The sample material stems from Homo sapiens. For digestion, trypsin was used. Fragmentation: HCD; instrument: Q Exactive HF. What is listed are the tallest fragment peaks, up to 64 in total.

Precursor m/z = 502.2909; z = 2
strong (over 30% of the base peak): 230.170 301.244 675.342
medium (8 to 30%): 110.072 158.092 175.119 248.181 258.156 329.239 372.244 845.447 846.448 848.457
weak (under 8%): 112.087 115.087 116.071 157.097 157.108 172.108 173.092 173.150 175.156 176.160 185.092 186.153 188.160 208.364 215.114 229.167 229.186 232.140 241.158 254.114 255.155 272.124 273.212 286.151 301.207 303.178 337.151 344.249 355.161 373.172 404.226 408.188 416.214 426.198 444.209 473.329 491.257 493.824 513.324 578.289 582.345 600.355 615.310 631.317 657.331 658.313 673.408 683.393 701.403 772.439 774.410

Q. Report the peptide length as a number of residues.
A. 8 residues.

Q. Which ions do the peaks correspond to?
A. 175.119 -> y1 | 232.140 -> y2 | 303.178 -> y3 | 404.226 -> y4 | 491.257 -> y5 | 578.289 -> y6 | 675.342 -> y7 | 329.239 -> b1 | 513.324 -> b3 | 600.355 -> b4 | 701.403 -> b5 | 772.439 -> b6 | 157.108 -> y1-H2O | 158.092 -> y1-NH3 | 215.114 -> y2-NH3 | 286.151 -> y3-NH3 | 657.331 -> y7-H2O | 658.313 -> y7-NH3 | 582.345 -> b4-H2O | 683.393 -> b5-H2O | 301.244 -> a1 | 673.408 -> a5 | 157.097 -> int(PS-CO) | 173.092 -> int(TA) | 185.092 -> int(PS) | 254.114 -> int(PSS-H2O) | 272.124 -> int(PSS) | 373.172 -> int(PSST) | 444.209 -> int(PSSTA) | 112.087 -> R-NH3 immonium | 230.170 -> whole tag

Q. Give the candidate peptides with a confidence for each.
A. [TMT6plex]-VPSSTAGR
Estimated confidence: almost certain

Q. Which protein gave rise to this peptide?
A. Insulin-like growth factor 2 mRNA-binding protein 2 (IGF2BP2, Q9Y6M1), residues 516 to 523.